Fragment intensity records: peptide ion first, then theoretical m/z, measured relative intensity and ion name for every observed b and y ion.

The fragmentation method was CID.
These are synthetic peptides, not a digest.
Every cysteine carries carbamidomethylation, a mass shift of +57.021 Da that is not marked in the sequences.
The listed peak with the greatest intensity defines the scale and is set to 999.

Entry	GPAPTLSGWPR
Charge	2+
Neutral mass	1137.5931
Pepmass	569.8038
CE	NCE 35
 ProductMz  Abundance        ion
--------------------------------
   226.119         90         b3
   272.172         90         y2
   424.219         20         b5
   457.248        999      y8 2+
   492.767        140      y9 2+
   515.273         90         y4
   537.303         80         b6
   541.293         20     y10 2+
   602.305        170         y5
   624.335         30         b7
   681.357         20         b8
   715.389         70         y6
   816.436         40         y7
   867.436         80         b9
   913.489        450         y8
   984.526         70         y9

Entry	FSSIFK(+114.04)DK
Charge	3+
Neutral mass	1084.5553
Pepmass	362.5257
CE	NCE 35
 ProductMz  Abundance        ion
--------------------------------
   147.113        110         y1
   235.108        320         b2
   252.642         80      y3 2+
   262.140        460         y2
   322.140        290         b3
   326.177        350      y4 2+
   382.719         90      y5 2+
   412.719         50      b6 2+
   426.235        390      y6 2+
   435.224        220         b4
   470.232        539      b7 2+
   504.278        999         y3
   582.292         30         b5
   651.346        330         y4
   764.430         30         y5

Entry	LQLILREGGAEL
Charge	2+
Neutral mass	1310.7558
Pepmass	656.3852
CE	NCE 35
 ProductMz  Abundance        ion
--------------------------------
   242.150        200         b2
   261.145         20         y2
   332.182         10         y3
   355.234        230         b3
   389.203         20         y4
   446.225         30         y5
   468.318        140         b4
   490.798         20      b9 2+
   526.317         90     b10 2+
   535.814        210     y10 2+
   575.267        140         y6
   581.402        240         b5
   590.838        999     b11 2+
   599.843         60     y11 2+
   731.368        260         y7
   737.503        160         b6
   844.452        380         y8
   866.546         90         b7
   923.567        110         b8
   957.536        290         y9
   980.589         50         b9
  1051.626        230        b10
  1070.620        480        y10
  1180.668         20        b11